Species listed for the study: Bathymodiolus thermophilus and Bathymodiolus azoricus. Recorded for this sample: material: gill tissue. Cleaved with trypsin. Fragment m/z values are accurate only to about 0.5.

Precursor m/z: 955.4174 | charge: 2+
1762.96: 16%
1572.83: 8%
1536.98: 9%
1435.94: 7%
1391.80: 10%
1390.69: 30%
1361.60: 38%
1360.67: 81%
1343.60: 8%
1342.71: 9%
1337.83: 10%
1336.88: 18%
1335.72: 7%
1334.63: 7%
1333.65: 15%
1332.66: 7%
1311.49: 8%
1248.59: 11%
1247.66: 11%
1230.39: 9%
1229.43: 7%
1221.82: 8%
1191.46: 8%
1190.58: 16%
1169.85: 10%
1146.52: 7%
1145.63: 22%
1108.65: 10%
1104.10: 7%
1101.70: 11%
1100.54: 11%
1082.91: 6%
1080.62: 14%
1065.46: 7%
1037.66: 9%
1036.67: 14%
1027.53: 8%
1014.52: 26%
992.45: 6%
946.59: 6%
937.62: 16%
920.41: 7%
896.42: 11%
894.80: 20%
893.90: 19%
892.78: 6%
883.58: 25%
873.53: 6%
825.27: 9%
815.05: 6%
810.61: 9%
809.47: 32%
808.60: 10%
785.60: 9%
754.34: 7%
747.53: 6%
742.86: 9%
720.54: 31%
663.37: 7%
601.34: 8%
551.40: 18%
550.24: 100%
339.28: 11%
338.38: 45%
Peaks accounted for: 338.38: y_2 +YR, 550.24: y_4 +PD, 663.37: y_5 +I, 720.54: y_6 +G, 883.58: y_7 +Y, 1014.52: y_8 +M, 1145.63: y_9 +M, 1333.65: y_11 +GM, 1390.69: y_12 +G, 896.42: b_8, 1027.53: b_9 +M, 1190.58: b_10 +Y, 1247.66: b_11 +G, 1360.67: b_12 +I, 1572.83: b_14 +PD, 747.53: b_7-18, 1229.43: b_11-18, 1342.71: b_12-18, 1332.66: a_12, 946.59: precursor-18(2+), 551.40: y_4 13C, 1146.52: y_9 13C, 1191.46: b_10 13C, 1248.59: b_11 13C, 1334.63: y_11 13C, 1361.60: b_12 13C, 1391.80: y_12 13C
Best match: YDQLGGMMMYGIPDYR
Estimated probability: 99%
Mods: none | Precursor neutral mass: 1908.820 Da